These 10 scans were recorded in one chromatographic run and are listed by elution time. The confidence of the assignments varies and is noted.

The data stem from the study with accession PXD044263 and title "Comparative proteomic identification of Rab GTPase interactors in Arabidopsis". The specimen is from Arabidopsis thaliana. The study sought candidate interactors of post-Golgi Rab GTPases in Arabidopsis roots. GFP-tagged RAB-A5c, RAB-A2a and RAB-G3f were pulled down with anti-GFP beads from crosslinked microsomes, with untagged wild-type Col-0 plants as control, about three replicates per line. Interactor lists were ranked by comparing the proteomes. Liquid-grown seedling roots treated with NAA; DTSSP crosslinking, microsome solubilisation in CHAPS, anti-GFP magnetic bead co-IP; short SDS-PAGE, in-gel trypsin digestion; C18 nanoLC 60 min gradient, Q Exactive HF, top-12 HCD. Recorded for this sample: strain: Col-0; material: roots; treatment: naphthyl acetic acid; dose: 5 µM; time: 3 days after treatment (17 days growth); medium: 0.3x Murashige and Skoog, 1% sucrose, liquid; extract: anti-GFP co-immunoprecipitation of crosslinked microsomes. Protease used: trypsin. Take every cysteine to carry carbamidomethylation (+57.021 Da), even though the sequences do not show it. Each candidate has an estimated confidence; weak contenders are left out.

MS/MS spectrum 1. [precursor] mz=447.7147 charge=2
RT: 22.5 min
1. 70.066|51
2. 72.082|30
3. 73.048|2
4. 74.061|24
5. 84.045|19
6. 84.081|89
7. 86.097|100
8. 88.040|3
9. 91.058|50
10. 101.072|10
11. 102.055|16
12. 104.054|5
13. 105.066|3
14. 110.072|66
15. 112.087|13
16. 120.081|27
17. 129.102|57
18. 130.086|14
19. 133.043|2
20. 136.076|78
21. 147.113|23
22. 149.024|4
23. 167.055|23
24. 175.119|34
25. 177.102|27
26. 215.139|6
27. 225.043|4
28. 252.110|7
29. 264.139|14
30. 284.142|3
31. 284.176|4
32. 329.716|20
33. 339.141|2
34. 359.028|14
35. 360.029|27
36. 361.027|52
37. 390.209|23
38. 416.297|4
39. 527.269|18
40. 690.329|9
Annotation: -
Sequence: unknown

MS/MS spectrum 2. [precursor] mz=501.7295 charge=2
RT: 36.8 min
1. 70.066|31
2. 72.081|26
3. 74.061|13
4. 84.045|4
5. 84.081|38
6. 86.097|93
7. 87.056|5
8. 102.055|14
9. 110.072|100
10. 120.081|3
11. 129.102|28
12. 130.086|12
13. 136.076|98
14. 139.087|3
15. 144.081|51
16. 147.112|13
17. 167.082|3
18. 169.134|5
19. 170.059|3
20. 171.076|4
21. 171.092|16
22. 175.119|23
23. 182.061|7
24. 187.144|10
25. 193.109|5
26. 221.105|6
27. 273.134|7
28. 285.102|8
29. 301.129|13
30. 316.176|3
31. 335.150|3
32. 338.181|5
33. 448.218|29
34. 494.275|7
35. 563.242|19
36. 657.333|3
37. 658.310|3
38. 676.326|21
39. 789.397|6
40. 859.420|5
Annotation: -
Sequence: unassigned

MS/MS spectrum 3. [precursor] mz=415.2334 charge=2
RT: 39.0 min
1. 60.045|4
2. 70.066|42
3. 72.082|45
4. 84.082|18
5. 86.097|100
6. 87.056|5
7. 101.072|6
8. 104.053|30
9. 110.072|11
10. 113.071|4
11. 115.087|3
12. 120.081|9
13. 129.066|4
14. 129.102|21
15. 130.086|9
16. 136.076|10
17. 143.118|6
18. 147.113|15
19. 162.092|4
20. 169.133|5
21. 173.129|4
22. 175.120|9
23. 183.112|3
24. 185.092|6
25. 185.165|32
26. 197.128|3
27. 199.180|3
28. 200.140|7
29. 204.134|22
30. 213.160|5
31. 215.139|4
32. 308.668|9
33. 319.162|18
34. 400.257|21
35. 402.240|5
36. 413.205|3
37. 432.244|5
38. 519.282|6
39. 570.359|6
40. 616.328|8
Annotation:
147.113	y1
204.134	y2
400.257	y4
570.359	y6
129.066	b2
129.102	y1-H2O
130.086	y1-NH3
101.072	a2
169.133	internal-PV-CO
197.128	internal-PV
70.066	immonium P
72.082	immonium V
84.082	immonium K-NH3
86.097	immonium L/I
104.053	immonium M
Sequence: AGMGLPVGK (prob. 0.75); or another sequence or form (prob. 0.25)

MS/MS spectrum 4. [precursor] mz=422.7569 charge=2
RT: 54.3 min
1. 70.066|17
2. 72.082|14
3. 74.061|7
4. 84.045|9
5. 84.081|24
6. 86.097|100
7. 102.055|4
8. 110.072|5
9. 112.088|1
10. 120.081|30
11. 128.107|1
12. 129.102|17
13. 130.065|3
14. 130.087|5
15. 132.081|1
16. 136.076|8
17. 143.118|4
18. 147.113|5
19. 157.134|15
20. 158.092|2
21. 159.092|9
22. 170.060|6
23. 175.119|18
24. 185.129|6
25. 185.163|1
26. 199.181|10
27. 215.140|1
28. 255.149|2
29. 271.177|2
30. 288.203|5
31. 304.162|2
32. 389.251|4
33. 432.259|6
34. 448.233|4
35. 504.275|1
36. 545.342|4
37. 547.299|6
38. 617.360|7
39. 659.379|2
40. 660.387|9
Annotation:
175.119	y1
288.203	y2
448.233	y3
547.299	y4
660.387	y5
185.129	b2
158.092	y1-NH3
271.177	y2-NH3
157.134	a2
72.082	immonium V
86.097	immonium L/I
112.088	immonium R-NH3
Sequence: ALLVCLR (prob. 0.90)

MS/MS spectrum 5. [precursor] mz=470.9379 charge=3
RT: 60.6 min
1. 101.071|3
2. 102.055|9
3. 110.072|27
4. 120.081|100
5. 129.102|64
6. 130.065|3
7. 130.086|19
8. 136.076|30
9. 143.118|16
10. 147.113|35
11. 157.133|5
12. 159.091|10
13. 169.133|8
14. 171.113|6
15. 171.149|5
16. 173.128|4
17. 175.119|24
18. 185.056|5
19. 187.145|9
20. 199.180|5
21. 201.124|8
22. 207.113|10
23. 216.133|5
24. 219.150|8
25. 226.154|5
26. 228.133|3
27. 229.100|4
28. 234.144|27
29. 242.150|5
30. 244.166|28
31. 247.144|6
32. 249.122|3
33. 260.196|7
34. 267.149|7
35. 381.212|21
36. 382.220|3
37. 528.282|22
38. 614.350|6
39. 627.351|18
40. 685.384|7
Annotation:
147.113	y1
234.144	y2
381.212	y3
528.282	y4
627.351	y5
614.350	b6
685.384	b7
129.102	y1-H2O
130.086	y1-NH3
216.133	y2-H2O
143.118	internal-VA-CO
171.113	internal-VA
219.150	internal-VF-CO
228.133	internal-GVA
247.144	internal-VF
102.055	immonium E
120.081	immonium F
Sequence: IKESGVAVVFFSK (prob. 0.99)

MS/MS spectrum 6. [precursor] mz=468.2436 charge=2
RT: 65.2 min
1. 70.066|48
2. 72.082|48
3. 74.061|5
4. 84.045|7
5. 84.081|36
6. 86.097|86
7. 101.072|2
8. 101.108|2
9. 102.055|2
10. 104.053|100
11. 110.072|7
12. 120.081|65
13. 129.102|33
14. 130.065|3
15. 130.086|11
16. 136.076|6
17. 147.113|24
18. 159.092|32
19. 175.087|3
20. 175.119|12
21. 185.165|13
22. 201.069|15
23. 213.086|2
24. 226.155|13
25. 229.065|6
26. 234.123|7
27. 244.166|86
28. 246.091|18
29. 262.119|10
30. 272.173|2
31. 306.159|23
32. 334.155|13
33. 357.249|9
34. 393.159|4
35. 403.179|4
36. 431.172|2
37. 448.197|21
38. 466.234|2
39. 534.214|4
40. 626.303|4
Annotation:
147.113	y1
244.166	y2
357.249	y3
246.091	b2
393.159	b3
129.102	y1-H2O
130.086	y1-NH3
226.155	y2-H2O
229.065	b2-NH3
234.123	internal-NF-CO
262.119	internal-NF
306.159	internal-FW-CO
334.155	internal-FW
448.197	internal-NFW
70.066	immonium P
84.081	immonium K-NH3
86.097	immonium L/I
101.108	immonium K
104.053	immonium M
120.081	immonium F
159.092	immonium W
Sequence: MNFWIPK (prob. 0.60); or another sequence or form (prob. 0.40)

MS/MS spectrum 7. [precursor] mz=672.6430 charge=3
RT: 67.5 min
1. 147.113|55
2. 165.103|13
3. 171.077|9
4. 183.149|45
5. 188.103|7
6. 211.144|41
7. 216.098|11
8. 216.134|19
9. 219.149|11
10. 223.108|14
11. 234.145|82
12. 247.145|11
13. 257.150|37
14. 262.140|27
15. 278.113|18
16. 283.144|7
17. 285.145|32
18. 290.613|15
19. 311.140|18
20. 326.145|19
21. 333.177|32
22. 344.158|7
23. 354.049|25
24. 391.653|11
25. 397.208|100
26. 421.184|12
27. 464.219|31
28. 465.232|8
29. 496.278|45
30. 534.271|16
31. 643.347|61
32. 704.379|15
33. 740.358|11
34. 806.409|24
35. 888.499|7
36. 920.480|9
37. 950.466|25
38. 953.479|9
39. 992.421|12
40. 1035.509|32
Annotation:
147.113	y1
234.145	y2
311.140	y7++
806.409	y9
216.134	y2-H2O
216.098	internal-SAG
Sequence: FPITSAGCFNDGKESGGGSK (prob. 0.45); or another sequence or form (prob. 0.55)

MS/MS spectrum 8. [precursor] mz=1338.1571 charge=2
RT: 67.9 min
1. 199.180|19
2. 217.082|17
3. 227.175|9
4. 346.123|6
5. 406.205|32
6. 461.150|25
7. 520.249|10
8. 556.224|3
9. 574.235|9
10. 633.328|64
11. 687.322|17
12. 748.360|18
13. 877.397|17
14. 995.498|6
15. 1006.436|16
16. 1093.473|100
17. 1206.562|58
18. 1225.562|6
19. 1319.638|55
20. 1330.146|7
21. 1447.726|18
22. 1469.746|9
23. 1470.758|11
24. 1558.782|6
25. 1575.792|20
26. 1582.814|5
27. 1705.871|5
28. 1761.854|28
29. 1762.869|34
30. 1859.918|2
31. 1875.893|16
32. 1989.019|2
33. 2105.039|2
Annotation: -
Sequence: unassigned

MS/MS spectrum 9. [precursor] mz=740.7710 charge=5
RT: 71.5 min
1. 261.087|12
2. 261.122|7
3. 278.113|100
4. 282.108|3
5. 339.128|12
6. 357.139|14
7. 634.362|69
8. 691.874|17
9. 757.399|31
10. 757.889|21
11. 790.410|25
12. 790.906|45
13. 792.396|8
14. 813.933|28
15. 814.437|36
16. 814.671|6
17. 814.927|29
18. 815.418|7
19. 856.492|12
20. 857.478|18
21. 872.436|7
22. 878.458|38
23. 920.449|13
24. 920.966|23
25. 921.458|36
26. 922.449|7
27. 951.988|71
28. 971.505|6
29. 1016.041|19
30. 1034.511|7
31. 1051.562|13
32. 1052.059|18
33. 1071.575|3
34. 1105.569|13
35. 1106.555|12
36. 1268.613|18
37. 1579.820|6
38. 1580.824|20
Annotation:
634.362	y12++
691.874	y13++
757.399	y14++
813.933	y15++
878.458	y16++
951.988	y17++
1016.041	y18++
1051.562	y19++
357.139	b4-H2O
814.437	y15++ isotope
1052.059	y19++ isotope
Sequence: ESTGAGANTHVETETLAKFELMDGTPVRGESIPVR (prob. 0.60); or another sequence or form (prob. 0.40)

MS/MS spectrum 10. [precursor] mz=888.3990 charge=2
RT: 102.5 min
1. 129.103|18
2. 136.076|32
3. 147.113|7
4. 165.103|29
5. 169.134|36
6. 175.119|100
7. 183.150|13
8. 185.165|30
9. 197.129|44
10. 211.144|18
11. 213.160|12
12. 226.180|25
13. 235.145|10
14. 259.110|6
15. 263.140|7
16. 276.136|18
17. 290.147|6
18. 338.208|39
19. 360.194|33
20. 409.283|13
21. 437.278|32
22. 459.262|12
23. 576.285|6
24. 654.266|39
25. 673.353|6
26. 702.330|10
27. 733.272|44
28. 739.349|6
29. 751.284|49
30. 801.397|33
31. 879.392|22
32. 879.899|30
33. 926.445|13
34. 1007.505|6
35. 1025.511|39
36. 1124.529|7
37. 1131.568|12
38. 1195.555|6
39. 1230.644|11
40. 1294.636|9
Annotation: -
Sequence: unknown